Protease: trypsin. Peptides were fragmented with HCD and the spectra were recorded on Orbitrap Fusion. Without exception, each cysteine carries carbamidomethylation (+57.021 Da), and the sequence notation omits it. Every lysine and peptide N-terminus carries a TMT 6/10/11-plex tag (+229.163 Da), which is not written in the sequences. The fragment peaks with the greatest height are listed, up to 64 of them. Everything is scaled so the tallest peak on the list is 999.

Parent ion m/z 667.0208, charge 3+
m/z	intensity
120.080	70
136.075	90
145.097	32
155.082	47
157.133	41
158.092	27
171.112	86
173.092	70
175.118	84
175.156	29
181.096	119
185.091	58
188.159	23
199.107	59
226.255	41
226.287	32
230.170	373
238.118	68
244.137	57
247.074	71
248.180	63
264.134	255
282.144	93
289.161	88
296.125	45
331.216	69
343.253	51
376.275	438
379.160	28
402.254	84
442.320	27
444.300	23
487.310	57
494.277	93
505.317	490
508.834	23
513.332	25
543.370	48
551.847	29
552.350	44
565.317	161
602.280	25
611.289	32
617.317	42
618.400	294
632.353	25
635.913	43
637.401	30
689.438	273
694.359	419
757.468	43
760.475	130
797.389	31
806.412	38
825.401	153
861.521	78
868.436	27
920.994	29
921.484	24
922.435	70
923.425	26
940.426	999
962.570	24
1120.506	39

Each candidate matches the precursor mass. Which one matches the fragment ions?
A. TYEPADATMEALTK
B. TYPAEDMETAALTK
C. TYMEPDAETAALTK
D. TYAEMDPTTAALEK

Answer: D
Matched b and y fragment ions: 3 for A, 4 for B, 4 for C and 13 for D.

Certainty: high
What each peak is:
immonium Y: 136.08
internal TA-CO: 145.10
internal TA-H2O: 155.08
internal PT-CO: 171.11
internal TA: 173.09
internal PT-H2O: 181.10
internal PT: 199.11
intact tag: 230.17
internal MD: 247.07
b1: 331.22
y1: 376.28
y2-H2O: 487.31
b2: 494.28
y2: 505.32
b3: 565.32
y3: 618.40
y4: 689.44
b4: 694.36
y5: 760.48
b5: 825.40
y6: 861.52
b6: 940.43
y7: 962.57
b8-H2O: 1120.51